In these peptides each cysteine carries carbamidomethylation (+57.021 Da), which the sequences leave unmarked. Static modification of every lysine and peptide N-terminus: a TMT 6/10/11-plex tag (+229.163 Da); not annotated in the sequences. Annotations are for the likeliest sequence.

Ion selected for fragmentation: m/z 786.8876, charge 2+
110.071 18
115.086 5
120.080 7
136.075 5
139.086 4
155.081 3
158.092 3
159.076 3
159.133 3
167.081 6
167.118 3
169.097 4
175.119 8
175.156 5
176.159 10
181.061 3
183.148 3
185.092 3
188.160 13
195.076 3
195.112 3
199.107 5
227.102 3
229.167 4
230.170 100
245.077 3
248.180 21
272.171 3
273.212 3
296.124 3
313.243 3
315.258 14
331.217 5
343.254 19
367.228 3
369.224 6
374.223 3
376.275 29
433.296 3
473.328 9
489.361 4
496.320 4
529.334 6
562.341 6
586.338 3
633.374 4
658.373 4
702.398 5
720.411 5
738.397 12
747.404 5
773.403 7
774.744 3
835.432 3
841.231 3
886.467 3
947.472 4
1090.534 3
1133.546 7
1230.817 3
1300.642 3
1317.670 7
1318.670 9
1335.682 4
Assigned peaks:
mz,ion
376.275,y1 +K
562.341,y3 +GE
633.374,y4 +A
343.254,b1 +L
529.334,b2 +W
658.373,b3 +E
773.403,b4 +D
702.398,y5-H3PO4
315.258,a1
230.170,cleaved tag
Call: LWEDS(+79.97)AGEK (high)
Modified residues: phosphorylation on S5; Molecular formula: C61[13C]8H108N13[15N]2O24P; Mass error: -2.0 ppm; Matched intensity: 42%; Neutral mass: 1571.761 Da

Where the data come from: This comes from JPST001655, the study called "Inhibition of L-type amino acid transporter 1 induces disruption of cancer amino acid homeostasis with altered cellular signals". Material from Homo sapiens was analysed. Sample details: material: biliary tract cancer cells; strain: KKU-213; time: 30 min; extract: Fe(III)-IMAC phosphopeptide enrichment. Digestion: trypsin. Source instrument: Q Exactive.